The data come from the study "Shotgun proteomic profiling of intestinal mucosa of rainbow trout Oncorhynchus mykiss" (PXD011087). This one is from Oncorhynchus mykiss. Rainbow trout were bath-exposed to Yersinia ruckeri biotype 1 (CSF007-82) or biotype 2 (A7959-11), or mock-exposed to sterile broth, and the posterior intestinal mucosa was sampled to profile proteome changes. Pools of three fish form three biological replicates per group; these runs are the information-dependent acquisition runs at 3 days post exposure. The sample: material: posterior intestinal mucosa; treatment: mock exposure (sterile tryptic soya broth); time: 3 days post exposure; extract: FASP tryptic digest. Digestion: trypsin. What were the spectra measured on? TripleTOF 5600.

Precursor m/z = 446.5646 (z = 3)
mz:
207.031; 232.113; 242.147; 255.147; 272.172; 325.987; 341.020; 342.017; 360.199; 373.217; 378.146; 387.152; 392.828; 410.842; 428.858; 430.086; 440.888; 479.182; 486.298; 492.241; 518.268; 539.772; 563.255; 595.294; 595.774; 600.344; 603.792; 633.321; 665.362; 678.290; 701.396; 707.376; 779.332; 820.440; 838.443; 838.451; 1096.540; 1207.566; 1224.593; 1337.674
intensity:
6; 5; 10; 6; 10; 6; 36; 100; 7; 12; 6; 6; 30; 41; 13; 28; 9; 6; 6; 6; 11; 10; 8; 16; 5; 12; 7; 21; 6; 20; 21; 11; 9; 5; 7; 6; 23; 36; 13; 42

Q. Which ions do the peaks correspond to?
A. 242.147 b(2); 255.147 y(2)-NH3; 272.172 y(2); 373.217 y(3); 387.152 int(QEE); 440.888 p-NH3^3+; 486.298 y(4); 539.772 y(9)-H2O^2+; 600.344 y(5); 603.792 y(10)-H2O^2+; 701.396 y(6); 820.440 y(7)-H2O; 838.451 y(7); 1096.540 y(9); 1207.566 y(10)-NH3; 1224.593 y(10); 1337.674 p

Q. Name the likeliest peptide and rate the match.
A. LQEEHTNITPR
Estimated probability: 99%

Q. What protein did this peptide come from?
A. Villin-1 (A0A8C7QA09), residues 609 to 619 (shared; other genes: 5).

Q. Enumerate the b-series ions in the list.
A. b2.

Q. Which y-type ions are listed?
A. y2, y3, y4, y5, y6, y7, y9 and y10.